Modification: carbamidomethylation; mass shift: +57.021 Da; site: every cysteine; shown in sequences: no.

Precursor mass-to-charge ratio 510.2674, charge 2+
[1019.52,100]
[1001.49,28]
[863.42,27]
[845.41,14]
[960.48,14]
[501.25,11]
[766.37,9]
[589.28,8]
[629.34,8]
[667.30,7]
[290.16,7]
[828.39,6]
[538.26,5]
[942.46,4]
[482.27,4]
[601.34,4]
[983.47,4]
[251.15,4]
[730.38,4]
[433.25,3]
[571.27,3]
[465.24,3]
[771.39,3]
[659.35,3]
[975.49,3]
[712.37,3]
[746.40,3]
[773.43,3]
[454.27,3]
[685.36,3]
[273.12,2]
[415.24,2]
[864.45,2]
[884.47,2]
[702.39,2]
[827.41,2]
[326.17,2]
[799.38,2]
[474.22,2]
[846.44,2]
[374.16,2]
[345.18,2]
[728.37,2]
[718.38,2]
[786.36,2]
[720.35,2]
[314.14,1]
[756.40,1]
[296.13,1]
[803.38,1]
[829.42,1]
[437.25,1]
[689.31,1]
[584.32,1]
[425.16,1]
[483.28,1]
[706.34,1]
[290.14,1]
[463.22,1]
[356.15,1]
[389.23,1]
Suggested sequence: RPVEFTDR
Estimated confidence: firm
Bonds covered: 7 of 7
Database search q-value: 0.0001
From protein: Prothrombin (f2, A0A8C9Y2Z2)
Measured neutral mass: 1018.520 Da
Fragment ions:
- y2-NH3+, 273.12
- y2+, 290.14
- internal PVE, 326.17
- y3-NH3+, 374.16
- a4+, 454.27
- b4-NH3+, 465.24
- b4+, 482.27
- prec-H2O++, 501.25
- y4+, 538.26
- a5+, 601.34
- b5+, 629.34
- y5+, 667.30
- internal PVEFTD, 689.31
- a6+, 702.39
- b6-H2O+, 712.37
- b6+, 730.38
- y6+, 766.37
- b7-H2O+, 827.41
- b7-NH3+, 828.39
- b7+, 845.41
- y7+, 863.42
- prec+, 1019.52

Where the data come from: Enzyme used for proteolysis: trypsin. The instrument in this experiment was timsTOF Pro.